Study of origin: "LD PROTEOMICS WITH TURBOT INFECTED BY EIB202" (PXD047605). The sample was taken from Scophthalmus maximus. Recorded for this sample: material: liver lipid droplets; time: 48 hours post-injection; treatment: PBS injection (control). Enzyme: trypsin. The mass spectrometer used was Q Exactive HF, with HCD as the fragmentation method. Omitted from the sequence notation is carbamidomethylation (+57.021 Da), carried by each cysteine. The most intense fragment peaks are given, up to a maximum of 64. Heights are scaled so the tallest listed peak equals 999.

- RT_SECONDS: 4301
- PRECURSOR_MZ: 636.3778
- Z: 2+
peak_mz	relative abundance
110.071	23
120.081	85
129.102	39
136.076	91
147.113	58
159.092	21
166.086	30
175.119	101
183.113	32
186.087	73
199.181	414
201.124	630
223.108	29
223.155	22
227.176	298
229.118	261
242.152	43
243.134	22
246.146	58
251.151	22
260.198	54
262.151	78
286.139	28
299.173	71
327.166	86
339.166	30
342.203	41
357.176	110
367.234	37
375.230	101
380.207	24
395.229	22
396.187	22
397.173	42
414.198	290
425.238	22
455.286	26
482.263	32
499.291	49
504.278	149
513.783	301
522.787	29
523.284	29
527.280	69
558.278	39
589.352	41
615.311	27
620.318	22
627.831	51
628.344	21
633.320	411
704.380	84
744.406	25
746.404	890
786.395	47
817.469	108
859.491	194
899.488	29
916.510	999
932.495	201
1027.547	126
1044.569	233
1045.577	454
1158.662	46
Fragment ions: 1045.577 y9, 199.181 a2, 227.176 b2, 932.495 y8, 817.469 y7, 704.380 y6, 147.113 y1, 260.198 y2, 1158.662 y10, 342.203 internal LLD, 589.352 y5, 129.102 y1-H2O, 455.286 b4
Assignment: LLLDLDTIDLK, probability 99%
Mods: none; Elemental formula: C58H102N12O19; Calculated monoisotopic mass: 1270.7384 Da; Mass error: +2.1 ppm; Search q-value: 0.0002; Order not shown by the fragments: T7-D9
Probably mixed in: DLQGIIEEISR/2 at m/z 636.84, with 175.119 y1, 229.118 b2, 262.151 y2, 357.176 b3, 414.198 b4, 504.278 y4, 527.280 b5, 633.320 y5, 746.404 y6, 859.491 y7, 916.510 y8, 1044.569 y9